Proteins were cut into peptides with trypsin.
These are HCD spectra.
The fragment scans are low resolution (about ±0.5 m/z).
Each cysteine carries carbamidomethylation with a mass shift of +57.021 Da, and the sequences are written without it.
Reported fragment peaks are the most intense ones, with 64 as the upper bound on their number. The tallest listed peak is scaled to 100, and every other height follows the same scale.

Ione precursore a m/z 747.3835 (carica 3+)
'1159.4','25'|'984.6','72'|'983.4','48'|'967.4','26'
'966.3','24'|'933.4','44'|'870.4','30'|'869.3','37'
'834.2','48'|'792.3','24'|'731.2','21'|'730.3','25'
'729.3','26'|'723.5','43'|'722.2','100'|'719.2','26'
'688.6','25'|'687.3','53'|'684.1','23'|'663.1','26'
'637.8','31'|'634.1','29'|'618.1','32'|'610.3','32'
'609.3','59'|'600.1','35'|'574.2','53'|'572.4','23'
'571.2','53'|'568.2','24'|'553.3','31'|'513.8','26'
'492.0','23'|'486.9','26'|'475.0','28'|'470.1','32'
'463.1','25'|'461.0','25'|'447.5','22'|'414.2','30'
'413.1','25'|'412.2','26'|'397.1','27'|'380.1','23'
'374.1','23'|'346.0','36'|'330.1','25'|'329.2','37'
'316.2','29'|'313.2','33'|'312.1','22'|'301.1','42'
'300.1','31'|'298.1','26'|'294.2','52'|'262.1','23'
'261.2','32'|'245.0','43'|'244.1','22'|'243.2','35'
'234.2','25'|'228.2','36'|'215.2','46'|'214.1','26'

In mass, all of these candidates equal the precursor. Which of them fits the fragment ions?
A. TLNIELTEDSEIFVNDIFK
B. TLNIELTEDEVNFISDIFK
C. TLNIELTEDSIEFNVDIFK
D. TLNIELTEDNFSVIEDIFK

Best fit: B

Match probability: 0.99
Peak assignments: 722.2 [y6] | 609.3 [y5] | 571.2 [b5] | 294.2 [y2] | 983.4 [y8] | 215.2 [b2] | 301.1 [a3] | 869.3 [y7] | 329.2 [b3] | 414.2 [a4] | 312.1 [b3-NH3]